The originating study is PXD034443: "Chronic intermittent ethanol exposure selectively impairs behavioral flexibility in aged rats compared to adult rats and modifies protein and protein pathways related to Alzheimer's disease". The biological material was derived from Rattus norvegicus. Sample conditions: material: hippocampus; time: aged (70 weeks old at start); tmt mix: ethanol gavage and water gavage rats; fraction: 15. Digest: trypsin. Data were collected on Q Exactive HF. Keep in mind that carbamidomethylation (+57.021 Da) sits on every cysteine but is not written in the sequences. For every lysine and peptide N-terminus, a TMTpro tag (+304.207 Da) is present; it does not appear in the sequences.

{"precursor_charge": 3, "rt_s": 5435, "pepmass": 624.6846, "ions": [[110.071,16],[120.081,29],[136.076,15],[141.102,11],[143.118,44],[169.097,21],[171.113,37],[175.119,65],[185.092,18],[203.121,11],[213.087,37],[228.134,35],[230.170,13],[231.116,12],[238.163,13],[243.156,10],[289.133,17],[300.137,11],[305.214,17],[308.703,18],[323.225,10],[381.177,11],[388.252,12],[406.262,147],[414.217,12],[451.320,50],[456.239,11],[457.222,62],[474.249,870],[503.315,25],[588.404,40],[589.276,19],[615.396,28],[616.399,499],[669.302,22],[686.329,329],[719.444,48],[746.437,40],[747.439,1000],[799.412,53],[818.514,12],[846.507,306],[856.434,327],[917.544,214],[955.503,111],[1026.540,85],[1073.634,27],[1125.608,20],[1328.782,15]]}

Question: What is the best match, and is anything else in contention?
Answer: TPLMVAVGLPDPAMR (near certain)

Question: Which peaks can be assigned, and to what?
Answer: 175.119: y1; 474.249: y4; 589.276: y5; 686.329: y6; 799.412: y7; 856.434: y8; 955.503: y9; 1026.540: y10; 1125.608: y11; 406.262: b1; 503.315: b2; 616.399: b3; 747.439: b4; 846.507: b5; 917.544: b6; 1073.634: b8; 289.133: y2-NH3; 456.239: y4-H2O; 457.222: y4-NH3; 669.302: y6-NH3; 588.404: a3; 719.444: a4; 818.514: a5; 141.102: int(PA-CO); 143.118: int(VA-CO); 169.097: int(PA); 171.113: int(VA); 185.092: int(PD-CO); 203.121: int(MV-CO); 213.087: int(PD); 228.134: int(AVG); 231.116: int(MV); 300.137: int(PAM); 381.177: int(PDPA); 305.214: tag ion